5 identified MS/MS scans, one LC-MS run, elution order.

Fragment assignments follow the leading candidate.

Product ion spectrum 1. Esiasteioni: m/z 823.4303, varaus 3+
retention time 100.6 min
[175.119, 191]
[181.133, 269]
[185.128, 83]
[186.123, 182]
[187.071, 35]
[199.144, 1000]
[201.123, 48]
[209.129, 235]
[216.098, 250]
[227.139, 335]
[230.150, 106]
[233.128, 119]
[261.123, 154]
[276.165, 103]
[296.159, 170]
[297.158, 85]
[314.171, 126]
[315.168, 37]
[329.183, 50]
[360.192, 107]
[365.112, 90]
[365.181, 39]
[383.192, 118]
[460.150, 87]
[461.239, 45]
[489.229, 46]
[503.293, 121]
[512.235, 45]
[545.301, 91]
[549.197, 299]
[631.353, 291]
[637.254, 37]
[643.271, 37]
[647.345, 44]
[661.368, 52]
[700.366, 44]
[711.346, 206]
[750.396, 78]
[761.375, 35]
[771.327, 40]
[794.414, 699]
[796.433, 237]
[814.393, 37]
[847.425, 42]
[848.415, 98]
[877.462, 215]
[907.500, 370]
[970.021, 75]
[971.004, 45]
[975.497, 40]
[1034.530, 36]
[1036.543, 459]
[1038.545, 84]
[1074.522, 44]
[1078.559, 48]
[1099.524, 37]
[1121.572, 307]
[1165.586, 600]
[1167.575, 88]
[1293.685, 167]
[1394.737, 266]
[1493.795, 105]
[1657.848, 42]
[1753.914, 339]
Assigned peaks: 199.14 a2, 794.41 y6, 1165.59 y9, 1036.54 y8, 907.50 y7, 1753.91 y14, 227.14 b2, 1121.57 y19^2, 631.35 y5, 1394.74 y11, 209.13 b2-18, 877.46 y14^2, 175.12 y1, 186.12 y3-18^2, 296.16 b3-18, 1293.69 y10, 261.12 PY internal, 314.17 b3, 503.29 y4, 233.13 PY-28 internal, 383.19 b4-18, 360.19 PYV internal, 230.15 TK internal, 1493.80 y12, 276.17 y2, 297.16 EGK-18 internal, 970.02 y16^2, 329.18 NLT internal, 201.12 LS internal, 461.24 PYVT internal, 512.24 b5-18, 647.35 y10^2, 1657.85 b15-17, 315.17 EGK internal, 1034.53 y17^2, 187.07 EG internal
Matches:
1) [Acetyl]-ALSSEGKPYVTKEELYQNLTR: 0.90
Calculated mass: 2467.2595 Da | Mass error: +3.9 ppm | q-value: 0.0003

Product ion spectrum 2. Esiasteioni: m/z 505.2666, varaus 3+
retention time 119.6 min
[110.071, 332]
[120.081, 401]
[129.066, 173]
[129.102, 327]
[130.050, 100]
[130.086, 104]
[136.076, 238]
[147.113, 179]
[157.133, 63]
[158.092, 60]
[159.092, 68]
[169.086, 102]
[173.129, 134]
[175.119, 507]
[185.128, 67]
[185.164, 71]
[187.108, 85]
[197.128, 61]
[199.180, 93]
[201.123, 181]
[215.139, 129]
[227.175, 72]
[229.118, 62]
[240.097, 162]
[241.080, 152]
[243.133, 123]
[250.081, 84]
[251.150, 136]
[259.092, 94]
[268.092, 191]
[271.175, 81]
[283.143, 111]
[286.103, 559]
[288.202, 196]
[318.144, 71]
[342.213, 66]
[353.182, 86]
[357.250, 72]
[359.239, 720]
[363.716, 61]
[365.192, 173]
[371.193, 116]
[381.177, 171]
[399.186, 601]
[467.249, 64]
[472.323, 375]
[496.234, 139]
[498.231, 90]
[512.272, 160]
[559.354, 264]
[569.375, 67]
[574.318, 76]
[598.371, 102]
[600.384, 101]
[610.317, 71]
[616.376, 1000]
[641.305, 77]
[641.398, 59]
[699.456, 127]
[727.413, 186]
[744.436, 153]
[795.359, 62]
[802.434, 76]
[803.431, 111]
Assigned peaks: 616.38 y6, 359.24 y3, 399.19 b3, 286.10 b2, 175.12 y1, 472.32 y4, 559.35 y5, 288.20 y2, 268.09 b2-18, 727.41 y7-17, 201.12 SI internal, 381.18 b3-18, 512.27 b4, 744.44 y7, 241.08 EE-18 internal, 173.13 SI-28 internal, 215.14 LE-28 internal, 243.13 LE internal, 371.19 a3, 598.37 y6-18, 259.09 EE internal, 199.18 LL-28 internal, 271.18 y2-17, 227.18 LL internal, 185.13 IA internal, 342.21 y3-17, 157.13 IA-28 internal, 363.72 y7-18^2, 158.09 y1-17
Matches:
1) [Acetyl]-ENLLEEQGSIALR: 0.90
Calculated mass: 1512.7784 Da | Mass error: -0.3 ppm | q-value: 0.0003

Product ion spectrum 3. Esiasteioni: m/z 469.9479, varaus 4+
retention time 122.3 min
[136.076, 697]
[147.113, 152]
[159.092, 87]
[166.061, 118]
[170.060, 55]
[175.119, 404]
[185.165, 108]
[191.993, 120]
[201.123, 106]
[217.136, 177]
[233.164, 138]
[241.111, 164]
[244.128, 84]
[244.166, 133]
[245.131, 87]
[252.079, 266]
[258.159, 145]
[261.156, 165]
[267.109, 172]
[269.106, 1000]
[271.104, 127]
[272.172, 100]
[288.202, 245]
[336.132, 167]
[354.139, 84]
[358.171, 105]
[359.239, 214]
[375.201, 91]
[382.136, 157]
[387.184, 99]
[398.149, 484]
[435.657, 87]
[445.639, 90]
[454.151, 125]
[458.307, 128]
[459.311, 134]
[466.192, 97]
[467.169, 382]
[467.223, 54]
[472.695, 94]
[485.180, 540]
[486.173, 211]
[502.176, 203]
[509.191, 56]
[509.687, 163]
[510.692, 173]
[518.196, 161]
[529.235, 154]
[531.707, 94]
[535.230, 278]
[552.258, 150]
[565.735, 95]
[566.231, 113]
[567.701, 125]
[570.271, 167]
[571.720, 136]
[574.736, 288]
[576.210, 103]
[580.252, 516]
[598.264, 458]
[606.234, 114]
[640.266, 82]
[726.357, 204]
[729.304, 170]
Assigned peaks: 269.11 b2, 485.18 b4, 580.25 b5-18, 398.15 b3, 598.26 b5, 467.17 b4-18, 574.74 y9^2, 535.23 y4, 217.14 LM-28 internal, 267.11 HE internal, 729.30 b6, 336.13 HES-18 internal, 570.27 a5, 261.16 y2, 241.11 a2, 509.69 y8-17^2, 518.20 y8^2, 147.11 y1, 571.72 b9^2, 606.23 b10-18^2, 566.23 y9-17^2, 201.12 SL internal, 358.17 y3-17, 565.74 y9-18^2, 375.20 y3, 245.13 LM internal, 435.66 y7-18^2, 354.14 HES internal, 244.13 y2-17, 509.19 y8-18^2, 467.22 HESL internal
Matches:
1) MHESLMLFDSIC[Carbamidomethyl]NNK and a calcium ion in place of two protons (+37.947 Da), position not fixed by the fragments: 0.90

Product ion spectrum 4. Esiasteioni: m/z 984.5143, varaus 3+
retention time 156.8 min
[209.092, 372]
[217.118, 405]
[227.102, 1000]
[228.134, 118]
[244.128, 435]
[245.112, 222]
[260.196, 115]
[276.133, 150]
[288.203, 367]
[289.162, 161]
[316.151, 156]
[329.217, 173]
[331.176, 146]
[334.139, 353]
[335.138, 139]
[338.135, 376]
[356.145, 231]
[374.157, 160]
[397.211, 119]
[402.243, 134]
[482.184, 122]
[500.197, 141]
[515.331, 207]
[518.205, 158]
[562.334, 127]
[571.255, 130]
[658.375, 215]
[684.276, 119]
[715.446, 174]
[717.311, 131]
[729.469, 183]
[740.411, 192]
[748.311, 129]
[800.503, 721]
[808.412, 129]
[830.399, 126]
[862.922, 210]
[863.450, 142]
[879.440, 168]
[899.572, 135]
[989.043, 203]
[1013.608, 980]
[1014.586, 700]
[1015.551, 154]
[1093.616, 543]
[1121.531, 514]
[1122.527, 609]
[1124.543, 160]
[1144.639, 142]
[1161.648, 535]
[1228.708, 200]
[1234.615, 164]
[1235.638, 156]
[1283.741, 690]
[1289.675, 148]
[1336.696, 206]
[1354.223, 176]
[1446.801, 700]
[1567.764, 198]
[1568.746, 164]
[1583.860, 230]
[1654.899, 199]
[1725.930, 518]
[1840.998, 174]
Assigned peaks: 227.10 b2-18, 1013.61 y9, 800.50 y7, 1446.80 y13, 1283.74 y12, 1093.62 y20^2, 1725.93 y16, 217.12 a2, 356.15 b3-18, 1583.86 y14, 245.11 b2, 515.33 y4, 1654.90 y15, 729.47 y6, 1354.22 y25^2, 289.16 y2, 374.16 b3, 518.21 b5, 1289.68 y24^2, 500.20 b5-18, 899.57 y8, 402.24 y3, 748.31 b7-18, 228.13 LN internal
Matches:
1) [Acetyl]-TTESGFTPLHIAAHYGNVNVATLLLNR: 0.90
Calculated mass: 2950.5301 Da | Mass error: -3.1 ppm | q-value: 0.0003

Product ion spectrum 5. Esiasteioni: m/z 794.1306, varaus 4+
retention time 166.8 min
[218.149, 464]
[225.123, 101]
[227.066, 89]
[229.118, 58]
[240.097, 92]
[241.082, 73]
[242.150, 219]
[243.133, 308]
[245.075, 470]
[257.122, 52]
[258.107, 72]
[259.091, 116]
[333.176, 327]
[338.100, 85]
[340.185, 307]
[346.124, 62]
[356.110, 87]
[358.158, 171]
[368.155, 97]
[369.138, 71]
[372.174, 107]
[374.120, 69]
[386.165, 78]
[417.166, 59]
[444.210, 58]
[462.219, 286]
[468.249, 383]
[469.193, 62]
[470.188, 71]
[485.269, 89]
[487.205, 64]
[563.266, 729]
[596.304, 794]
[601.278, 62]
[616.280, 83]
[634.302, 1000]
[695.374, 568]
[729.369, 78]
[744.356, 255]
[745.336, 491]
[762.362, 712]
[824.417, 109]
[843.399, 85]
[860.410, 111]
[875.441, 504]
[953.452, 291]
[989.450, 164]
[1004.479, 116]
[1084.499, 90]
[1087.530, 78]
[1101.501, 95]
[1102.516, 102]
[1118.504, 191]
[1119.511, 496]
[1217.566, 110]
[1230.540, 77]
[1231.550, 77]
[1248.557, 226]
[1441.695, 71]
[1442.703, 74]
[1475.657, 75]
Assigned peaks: 634.30 y6, 596.30 b5, 563.27 y5, 762.36 y7, 695.37 b6, 875.44 y8, 1119.51 y10, 745.34 y7-17, 245.08 ED internal, 218.15 y2, 468.25 b4, 333.18 y3, 243.13 LE internal, 340.19 b3, 953.45 b8, 462.22 y4, 744.36 y7-18, 1248.56 y11, 242.15 QL internal, 358.16 VEE internal, 1004.48 y9, 259.09 EE internal, 824.42 b7, 372.17 LEE internal, 1102.52 y19-17^2, 225.12 LE-18 internal, 368.16 EQQ-18 internal, 1101.50 y10-18, 240.10 EQ-18 internal, 1084.50 b9, 227.07 ED-18 internal, 356.11 EDE-18 internal, 386.17 EQQ internal, 1231.55 y11-18 isotope, 1230.54 y11-18, 1442.70 b12 isotope, 241.08 EE-18 internal, 258.11 EQ internal, 1441.70 b12, 374.12 EDE internal, 487.21 ELED internal, 346.12 TED internal, 444.21 y4-18, 229.12 VE internal, 257.12 QQ internal
Matches:
1) [Delta:H(2)C(2)]-ALEQQVEEMKTQLEELEDELQATEDAK: 0.90
Calculated mass: 3172.4969 Da | Mass error: -1.1 ppm | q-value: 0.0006

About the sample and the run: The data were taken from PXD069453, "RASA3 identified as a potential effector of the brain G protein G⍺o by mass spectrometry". organism=Mus musculus. Recorded for this sample: material: whole brain lysate immunoprecipitate; treatment: anti-Gαo IP, GTPγS; dose: 100 µM nucleotide; extract: gel plug in-gel tryptic digest. Peptides were generated by digestion with trypsin. Acquisition was done on Q Exactive Plus.